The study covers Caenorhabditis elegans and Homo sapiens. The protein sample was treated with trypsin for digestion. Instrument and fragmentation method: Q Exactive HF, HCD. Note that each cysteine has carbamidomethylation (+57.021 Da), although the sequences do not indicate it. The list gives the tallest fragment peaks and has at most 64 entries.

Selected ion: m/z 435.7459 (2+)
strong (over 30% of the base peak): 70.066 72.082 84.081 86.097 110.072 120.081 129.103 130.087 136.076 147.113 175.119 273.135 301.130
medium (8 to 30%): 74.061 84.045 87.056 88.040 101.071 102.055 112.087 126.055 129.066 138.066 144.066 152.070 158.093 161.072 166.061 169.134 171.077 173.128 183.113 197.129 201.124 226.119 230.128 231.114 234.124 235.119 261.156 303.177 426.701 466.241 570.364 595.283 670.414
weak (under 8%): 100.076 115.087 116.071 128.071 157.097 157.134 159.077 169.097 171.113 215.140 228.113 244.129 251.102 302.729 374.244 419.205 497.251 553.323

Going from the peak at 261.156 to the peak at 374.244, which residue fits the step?
Observed 113.088, residue mass 113.084, matched to leucine or isoleucine (L/I).

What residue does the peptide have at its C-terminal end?
Lysine (K)

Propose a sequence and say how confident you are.
- HYPVLNK 0.95

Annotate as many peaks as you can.
y1 147.113
y2 261.156
y3 374.244
y5 570.364
b2 301.130
b4 497.251
y1-H2O 129.103
y1-NH3 130.087
y2-NH3 244.129
a2 273.135
internal PV-CO 169.134
internal PV 197.129
P immonium 70.066
V immonium 72.082
K-NH3 immonium 84.081
L/I immonium 86.097
N immonium 87.056
H immonium 110.072
Y immonium 136.076